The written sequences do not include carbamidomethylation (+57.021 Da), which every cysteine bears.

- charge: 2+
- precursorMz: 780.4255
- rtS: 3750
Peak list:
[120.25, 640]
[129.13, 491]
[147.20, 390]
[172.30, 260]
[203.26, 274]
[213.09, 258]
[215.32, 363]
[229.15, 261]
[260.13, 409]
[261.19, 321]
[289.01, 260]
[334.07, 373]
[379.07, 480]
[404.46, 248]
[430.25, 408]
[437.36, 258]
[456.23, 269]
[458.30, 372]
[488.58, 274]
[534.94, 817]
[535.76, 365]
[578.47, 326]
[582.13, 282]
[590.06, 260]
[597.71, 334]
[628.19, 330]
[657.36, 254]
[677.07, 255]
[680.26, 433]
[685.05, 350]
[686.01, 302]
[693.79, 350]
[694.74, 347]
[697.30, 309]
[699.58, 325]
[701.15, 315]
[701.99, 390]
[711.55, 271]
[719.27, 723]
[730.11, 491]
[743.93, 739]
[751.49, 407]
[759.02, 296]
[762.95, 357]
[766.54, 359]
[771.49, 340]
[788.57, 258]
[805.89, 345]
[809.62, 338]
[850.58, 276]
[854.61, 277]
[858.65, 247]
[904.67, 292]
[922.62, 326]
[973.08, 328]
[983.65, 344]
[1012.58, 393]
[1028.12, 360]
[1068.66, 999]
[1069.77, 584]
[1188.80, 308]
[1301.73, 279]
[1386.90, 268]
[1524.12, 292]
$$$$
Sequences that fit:
#1 ASFADPLKGGADGLLK | 0.99
Calculated monoisotopic mass: 1558.8355 Da
Precursor error: +0.6 ppm
Share of listed intensity explained: 26%
Bonds covered: 7 of 15
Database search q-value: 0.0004
Stretches of unproven order: A1-F3, A4-D5, P6-L7, G9-D12, G13-L14
Matched peaks:
ion	m/z
y1	147.20
y2	260.13
y4	430.25
y8	730.11
y9	858.65
y11	1068.66
y11++	534.94
y13++	628.19
y1-H2O	129.13
precursor-H2O++	771.49
F immonium	120.25
y11 isotope	1069.77

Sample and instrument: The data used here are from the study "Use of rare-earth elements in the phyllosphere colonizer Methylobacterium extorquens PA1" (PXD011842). Species: Methylorubrum extorquens PA1. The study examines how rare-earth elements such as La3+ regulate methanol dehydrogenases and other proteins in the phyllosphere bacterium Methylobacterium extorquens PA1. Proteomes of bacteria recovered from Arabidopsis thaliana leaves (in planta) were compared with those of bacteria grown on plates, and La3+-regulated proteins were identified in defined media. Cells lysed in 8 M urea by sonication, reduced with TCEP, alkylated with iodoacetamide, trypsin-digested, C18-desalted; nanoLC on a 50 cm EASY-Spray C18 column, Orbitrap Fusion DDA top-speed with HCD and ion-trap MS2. Sample details: strain: PA1; material: bacterial cells. The digest was prepared with trypsin. Instrument used: Orbitrap Fusion. Fragmentation used: HCD. Fragment tolerance: 0.5 m/z.